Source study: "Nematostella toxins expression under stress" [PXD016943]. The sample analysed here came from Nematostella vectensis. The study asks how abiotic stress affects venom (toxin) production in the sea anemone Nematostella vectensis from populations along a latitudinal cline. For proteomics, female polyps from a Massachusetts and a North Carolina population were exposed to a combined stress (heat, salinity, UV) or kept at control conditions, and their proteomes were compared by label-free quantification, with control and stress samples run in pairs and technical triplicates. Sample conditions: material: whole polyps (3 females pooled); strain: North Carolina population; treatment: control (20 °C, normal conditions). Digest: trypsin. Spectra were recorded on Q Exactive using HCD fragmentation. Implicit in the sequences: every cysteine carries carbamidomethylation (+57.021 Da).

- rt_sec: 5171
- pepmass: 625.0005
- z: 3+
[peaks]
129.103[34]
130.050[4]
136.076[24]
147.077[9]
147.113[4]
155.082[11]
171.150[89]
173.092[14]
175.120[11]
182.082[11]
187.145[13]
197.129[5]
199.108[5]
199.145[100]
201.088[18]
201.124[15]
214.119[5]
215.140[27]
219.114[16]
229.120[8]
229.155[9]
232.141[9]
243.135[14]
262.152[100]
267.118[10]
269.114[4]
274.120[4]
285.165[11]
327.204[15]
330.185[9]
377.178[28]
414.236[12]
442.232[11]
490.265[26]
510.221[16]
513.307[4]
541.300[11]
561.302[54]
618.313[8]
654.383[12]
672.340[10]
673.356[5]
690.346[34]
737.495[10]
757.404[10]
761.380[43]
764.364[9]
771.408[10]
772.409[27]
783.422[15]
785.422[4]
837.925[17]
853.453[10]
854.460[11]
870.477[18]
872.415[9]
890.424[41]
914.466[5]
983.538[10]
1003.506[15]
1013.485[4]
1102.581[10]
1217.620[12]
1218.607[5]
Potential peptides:
* VVMPTKDVIEAEAIDSR: confident, 99%
Precursor error: +7.2 ppm | Share of listed intensity explained: 74% | Source protein: Thypedin (NEMVEDRAFT_v1g238389, A7RHW3) | Residues: 146-162 | Protein's organism: Nematostella vectensis | Stretches of unproven order: P4-T5
Interpreted peaks:
* 262.152 = y2
* 199.145 = b2
* 171.150 = a2
* 561.302 = y5
* 761.380 = y7
* 890.424 = y8
* 690.346 = y6
* 377.178 = y3
* 772.409 = y14(2+)
* 215.140 = int(IE-CO)
* 490.265 = y4
* 870.477 = b8
* 201.088 = int(EA)
* 837.925 = y15(2+)
* 327.204 = int(PTK)
* 201.124 = int(ID-CO)
* 1003.506 = y9
* 243.135 = int(IE)
* 173.092 = int(EA-CO)
* 654.383 = int(PTKDVI)
* 1217.620 = y11
* 175.120 = y1
* 442.232 = int(PTKD)
* 541.300 = int(PTKDV)
* 854.460 = b8-NH3 isotope
* 771.408 = b7
* 672.340 = y6-H2O
* 1102.581 = y10
* 853.453 = b8-NH3
* 872.415 = y8-H2O
* 330.185 = b3
* 229.120 = int(ID)
* 199.108 = int(PT)
* 673.356 = y12(2+)